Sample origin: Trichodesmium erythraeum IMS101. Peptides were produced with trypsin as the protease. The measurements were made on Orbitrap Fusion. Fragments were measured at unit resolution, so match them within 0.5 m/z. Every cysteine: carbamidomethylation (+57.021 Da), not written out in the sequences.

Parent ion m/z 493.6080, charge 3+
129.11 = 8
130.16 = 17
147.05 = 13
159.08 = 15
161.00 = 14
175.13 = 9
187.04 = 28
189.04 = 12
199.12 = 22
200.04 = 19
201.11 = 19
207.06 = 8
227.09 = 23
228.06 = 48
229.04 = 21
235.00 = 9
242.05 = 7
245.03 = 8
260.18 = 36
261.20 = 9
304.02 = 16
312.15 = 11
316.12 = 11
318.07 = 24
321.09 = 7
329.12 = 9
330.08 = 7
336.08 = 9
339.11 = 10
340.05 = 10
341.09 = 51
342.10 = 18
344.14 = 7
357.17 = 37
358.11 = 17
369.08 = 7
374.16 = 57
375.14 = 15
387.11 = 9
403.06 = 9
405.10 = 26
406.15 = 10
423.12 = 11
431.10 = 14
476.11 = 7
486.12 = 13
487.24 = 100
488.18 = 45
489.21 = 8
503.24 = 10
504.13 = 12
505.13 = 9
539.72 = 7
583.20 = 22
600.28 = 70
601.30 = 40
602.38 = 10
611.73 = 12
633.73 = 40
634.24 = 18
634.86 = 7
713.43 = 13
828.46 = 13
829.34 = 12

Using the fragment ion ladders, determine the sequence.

The precursor m/z of 493.6080 at charge 3+ translates to a neutral mass of 1477.802 Da.

y series (read from the C-terminus; start 19.018, water plus a proton):
y1 147.05: +128.03 = K/Q
y2 260.18: +113.13 = L/I
y3 374.16: +113.98 = N
y4 487.24: +113.08 = L/I
y5 600.28: +113.04 = L/I
y6 713.43: +113.15 = L/I
y7 828.46: +115.03 = D
Gap between the last y ion and the whole peptide (MH+): 650.35 = residues not identified by this step

b ladder, read from the N-terminal end, beginning with a proton (1.007):
b2 189.04: +188.03 = tentatively G + M, or S + T, order unknown
b3 336.08: +147.04 = F
b4 423.12: +87.04 = S

The complement of y 828.46 lies 228.24 from b 423.12: tentatively D + L/I, or E + V, or M + P, or N + N, order unknown

Combined: [gap 188.03]FS[gap 228.24]DLLLNL(K/Q). These steps give only the mass of each gap. Leu and Ile weigh the same, so both are written L.

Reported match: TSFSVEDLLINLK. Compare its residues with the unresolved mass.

The gap of 188.03 is TS, calculated 188.080.
The gap of 228.24 is VE, calculated 228.111.
Whole peptide: calculated 1477.803 Da, measured 1477.802.

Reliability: firm
Fragment ions: y1-H2O+ (129.11), y1+ (147.05), a2+ (161.00), b2+ (189.04), y2-H2O+ (242.05), y2+ (260.18), b3-H2O+ (318.07), b3+ (336.08), y6++ (357.17), y3+ (374.16), y3+ isotope (375.14), b4-H2O+ (405.10), b4-H2O+ isotope (406.15), b4+ (423.12), y4+ (487.24), b5-H2O+ (504.13), y5+ (600.28), y6+ (713.43), y7+ (828.46)